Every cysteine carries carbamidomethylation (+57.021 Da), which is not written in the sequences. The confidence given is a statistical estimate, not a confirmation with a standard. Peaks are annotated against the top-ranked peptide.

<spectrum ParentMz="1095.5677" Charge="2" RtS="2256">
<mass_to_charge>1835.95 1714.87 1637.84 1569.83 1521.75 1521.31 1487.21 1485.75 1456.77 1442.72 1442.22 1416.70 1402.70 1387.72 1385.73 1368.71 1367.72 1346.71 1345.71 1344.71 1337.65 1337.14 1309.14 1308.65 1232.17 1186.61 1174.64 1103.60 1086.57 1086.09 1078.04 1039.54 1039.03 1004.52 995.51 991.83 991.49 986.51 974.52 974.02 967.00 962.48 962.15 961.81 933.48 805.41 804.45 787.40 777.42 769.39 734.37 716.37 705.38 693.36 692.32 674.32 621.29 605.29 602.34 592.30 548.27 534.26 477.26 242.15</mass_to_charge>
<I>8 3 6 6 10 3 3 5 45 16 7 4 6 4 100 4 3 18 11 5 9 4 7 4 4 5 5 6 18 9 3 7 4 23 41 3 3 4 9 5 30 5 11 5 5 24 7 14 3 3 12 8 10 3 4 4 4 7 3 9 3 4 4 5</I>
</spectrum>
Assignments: 242.15 [internal AVA] | 477.26 [y4] | 534.26 [b5] | 548.27 [internal P(ox)YSLA] | 592.30 [y5] | 621.29 [b6] | 693.36 [y13++] | 705.38 [y6] | 716.37 [b7-H2O] | 734.37 [b7] | 787.40 [b8-H2O] | 804.45 [y7] | 805.41 [b8] | 933.48 [y8] | 967.00 [y18++] | 986.51 [y9-H2O] | 995.51 [y19++] | 1004.52 [y9] | 1039.03 [y20++] | 1039.54 [y20++ iso1] | 1086.57 [parent-H2O++] | 1103.60 [y10] | 1174.64 [y11] | 1186.61 [b12] | 1367.72 [y13-H2O] | 1385.73 [y13] | 1456.77 [y14] | 1485.75 [b15]
Best hit: LSGP(ox)YSLAPNAVAEVIDTQTK (about even, 60%)
Measured neutral mass: 2189.121 Da

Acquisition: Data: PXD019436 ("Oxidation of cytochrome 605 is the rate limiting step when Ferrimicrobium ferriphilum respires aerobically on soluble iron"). The sample originates from Ferrimicrobium acidiphilum DSM 19497. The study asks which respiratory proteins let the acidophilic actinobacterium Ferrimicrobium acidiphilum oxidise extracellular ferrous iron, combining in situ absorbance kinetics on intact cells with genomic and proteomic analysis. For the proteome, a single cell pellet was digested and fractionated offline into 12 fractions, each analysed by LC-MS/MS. Conditions of this sample: strain: DSM 19497; material: cells. Digestion of the proteins employed trypsin. Fragmentation was carried out by HCD, with Orbitrap Fusion as the instrument.